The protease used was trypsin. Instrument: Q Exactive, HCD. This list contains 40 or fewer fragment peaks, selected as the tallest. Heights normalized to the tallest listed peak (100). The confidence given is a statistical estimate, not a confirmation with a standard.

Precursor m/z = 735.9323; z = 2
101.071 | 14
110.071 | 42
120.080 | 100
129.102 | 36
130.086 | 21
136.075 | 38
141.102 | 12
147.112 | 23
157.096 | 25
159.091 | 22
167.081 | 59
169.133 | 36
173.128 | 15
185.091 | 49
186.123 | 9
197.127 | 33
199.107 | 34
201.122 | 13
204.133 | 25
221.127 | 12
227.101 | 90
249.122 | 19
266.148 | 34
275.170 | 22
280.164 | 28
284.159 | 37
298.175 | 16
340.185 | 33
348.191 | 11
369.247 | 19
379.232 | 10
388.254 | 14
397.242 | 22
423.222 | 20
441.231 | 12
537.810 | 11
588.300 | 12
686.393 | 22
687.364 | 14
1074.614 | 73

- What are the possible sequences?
  VPSLPEITFVIAGK (confidence 99%)

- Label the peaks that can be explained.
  [(120.080, "imm. F"), (129.102, "y1-H2O"), (130.086, "y1-NH3"), (147.112, "y1"), (157.096, "PS-CO internal"), (167.081, "PS-H2O internal"), (169.133, "a2"), (173.128, "SL-CO internal"), (185.091, "PS internal"), (186.123, "y2-H2O"), (197.127, "b2"), (199.107, "PE-CO internal"), (201.122, "SL internal"), (204.133, "y2"), (221.127, "TF-CO internal"), (227.101, "PE internal"), (249.122, "TF internal"), (266.148, "b3-H2O"), (275.170, "y3"), (280.164, "PSL-H2O internal"), (284.159, "b3"), (298.175, "PSL internal"), (340.185, "LPE internal"), (348.191, "TFV internal"), (369.247, "a4"), (379.232, "b4-H2O"), (388.254, "y4"), (397.242, "b4"), (441.231, "PEIT internal"), (537.810, "y10²⁺"), (588.300, "PEITF internal"), (686.393, "y13²⁺"), (687.364, "PEITFV internal"), (1074.614, "y10")]

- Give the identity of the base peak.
  m/z 120.080: imm. F, the immonium ion of phenylalanine.